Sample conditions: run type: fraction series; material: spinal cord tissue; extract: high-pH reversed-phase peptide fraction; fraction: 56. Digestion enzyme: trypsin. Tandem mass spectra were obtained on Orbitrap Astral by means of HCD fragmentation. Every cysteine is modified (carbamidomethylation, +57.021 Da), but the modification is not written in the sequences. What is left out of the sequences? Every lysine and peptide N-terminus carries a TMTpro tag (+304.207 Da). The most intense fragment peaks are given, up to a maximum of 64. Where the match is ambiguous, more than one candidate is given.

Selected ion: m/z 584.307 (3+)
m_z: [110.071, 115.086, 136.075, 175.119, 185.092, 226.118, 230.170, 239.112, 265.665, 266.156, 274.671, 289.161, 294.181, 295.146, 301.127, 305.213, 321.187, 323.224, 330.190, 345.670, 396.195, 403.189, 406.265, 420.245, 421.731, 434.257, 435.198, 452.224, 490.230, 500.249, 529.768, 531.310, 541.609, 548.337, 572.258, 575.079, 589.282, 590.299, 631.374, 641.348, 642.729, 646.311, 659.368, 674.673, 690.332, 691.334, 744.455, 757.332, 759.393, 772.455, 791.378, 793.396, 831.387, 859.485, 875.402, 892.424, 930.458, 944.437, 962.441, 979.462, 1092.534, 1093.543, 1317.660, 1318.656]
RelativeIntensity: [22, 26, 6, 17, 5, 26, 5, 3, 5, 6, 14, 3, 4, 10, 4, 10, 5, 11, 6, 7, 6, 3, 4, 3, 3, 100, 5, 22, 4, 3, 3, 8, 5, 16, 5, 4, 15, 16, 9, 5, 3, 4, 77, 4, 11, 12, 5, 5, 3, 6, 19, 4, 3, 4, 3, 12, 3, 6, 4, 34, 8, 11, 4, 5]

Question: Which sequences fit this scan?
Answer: EPQISTTTHYNR, 99%

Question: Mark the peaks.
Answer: 434.257: b1, 659.368: b3, 979.462: y8, 226.118: int(PQ), 452.224: y3, 110.071: H immonium, 791.378: y6, 175.119: y1, 589.282: y4, 892.424: y7, 690.332: y5, 295.146: y4 2+, 305.213: tag ion, 631.374: a3, 531.310: b2, 1092.534: y9, 345.670: y5 2+, 396.195: y6 2+, 136.075: Y immonium, 772.455: b4, 744.455: a4, 435.198: y3-NH3, 572.258: y4-NH3, 1318.656: y11 13C, 406.265: a1, 962.441: y8-NH3, 859.485: b5, 1317.660: y11, 490.230: y8 2+, 301.127: int(HY), 289.161: y2, 239.112: int(TH), 875.402: y7-NH3

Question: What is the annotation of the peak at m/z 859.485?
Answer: m/z 859.485 is assigned as b5, that is, the first 5 residues (EPQIS), charge 1+.